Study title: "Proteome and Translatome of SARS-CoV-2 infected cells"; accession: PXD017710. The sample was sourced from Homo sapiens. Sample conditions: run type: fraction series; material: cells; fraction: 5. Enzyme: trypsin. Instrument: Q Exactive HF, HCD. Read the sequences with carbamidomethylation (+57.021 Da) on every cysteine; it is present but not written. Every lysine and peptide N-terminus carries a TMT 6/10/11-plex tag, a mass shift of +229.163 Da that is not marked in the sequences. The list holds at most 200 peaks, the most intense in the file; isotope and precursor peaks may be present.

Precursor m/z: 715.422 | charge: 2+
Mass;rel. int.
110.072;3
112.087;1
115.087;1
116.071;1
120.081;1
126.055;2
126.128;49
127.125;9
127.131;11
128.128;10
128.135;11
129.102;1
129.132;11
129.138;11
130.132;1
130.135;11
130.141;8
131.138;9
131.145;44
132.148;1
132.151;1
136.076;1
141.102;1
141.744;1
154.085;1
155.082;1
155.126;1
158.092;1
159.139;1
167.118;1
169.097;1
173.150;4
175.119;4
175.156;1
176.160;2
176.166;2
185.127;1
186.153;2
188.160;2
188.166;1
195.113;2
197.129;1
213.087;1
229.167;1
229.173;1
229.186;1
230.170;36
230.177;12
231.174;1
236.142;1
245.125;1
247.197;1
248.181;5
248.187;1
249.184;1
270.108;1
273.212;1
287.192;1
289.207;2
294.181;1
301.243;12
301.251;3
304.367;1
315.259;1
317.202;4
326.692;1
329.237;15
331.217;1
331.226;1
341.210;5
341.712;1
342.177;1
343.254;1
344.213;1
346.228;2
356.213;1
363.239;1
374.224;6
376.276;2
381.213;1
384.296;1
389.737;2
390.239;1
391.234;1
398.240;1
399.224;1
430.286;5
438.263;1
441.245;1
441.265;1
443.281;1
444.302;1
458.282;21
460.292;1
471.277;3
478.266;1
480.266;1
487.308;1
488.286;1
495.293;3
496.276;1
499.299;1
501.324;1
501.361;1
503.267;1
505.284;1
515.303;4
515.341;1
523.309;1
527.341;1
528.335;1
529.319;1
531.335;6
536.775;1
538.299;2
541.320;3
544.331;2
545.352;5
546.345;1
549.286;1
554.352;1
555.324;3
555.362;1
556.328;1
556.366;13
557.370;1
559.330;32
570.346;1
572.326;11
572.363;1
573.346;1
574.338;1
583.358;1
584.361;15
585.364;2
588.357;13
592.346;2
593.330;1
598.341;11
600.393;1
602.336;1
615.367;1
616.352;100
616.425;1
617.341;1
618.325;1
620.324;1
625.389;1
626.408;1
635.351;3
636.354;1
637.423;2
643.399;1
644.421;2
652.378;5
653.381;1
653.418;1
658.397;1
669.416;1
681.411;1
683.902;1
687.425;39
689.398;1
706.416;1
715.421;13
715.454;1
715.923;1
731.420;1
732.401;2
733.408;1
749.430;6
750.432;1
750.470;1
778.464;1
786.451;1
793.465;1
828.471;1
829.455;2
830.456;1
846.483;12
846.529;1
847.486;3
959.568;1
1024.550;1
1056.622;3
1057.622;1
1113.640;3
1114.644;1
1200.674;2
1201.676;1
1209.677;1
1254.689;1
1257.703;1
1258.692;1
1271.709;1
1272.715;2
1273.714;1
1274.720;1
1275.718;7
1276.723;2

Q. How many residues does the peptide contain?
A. The peptide has 12 residues.

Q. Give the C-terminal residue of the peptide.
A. It is arginine (R).

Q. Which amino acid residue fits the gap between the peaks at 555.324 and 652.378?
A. Subtraction gives 97.054, which matches the residue mass of proline (P) (97.053).

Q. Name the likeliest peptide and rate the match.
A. SGPLPPPPPVSR
Match confidence: almost certain
Other contenders: none

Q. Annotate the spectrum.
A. 126.128 (reporter ion) | 131.145 (reporter ion) | 230.170 (whole tag) | 584.361 (b(4)) | 715.421 (prec^2) | 556.366 (a(4)) | 846.483 (y(8)) | 128.135 (reporter ion) | 130.135 (reporter ion) | 129.132 (reporter ion) | 129.138 (reporter ion) | 127.131 (reporter ion) | 128.128 (reporter ion) | 127.125 (reporter ion) | 131.138 (reporter ion) | 130.141 (reporter ion) | 374.224 (b(2)) | 749.430 (y(7)) | 652.378 (y(6)) | 317.202 (b(1)) | 175.119 (y(1)) | 635.351 (y(6)-17) | 847.486 (y(8) 13C) | 1113.640 (y(11)) | 555.324 (y(5)) | 471.277 (b(3)) | 1056.622 (y(10)) | 289.207 (a(1)) | 829.455 (y(8)-17) | 538.299 (y(5)-17) | 732.401 (y(7)-17) | 346.228 (a(2)) | 585.364 (b(4) 13C) | 715.923 (prec^2 13C) | 681.411 (b(5)) | 557.370 (a(4) 13C) | 231.174 (whole tag 13C) | 158.092 (y(1)-17) | 1057.622 (y(10) 13C) | 750.432 (y(7) 13C) | 112.087 (immonium R-17) | 441.245 (y(4)-17) | 1114.644 (y(11) 13C) | 828.471 (y(8)-18) | 778.464 (b(6)) | 731.420 (y(7)-18) | 959.568 (y(9)) | 750.470 (a(6)) | 830.456 (y(8)-17 13C) | 356.213 (b(2)-18) | 132.148 (reporter ion 13C) | 653.381 (y(6) 13C) | 443.281 (a(3)) | 706.416 (prec-18^2) | 556.328 (y(5) 13C) | 653.418 (a(5)) | 130.132 (reporter ion) | 636.354 (y(6)-17 13C) | 326.692 (y(6)^2) | 733.408 (y(7)-17 13C) | 245.125 (y(2)-17)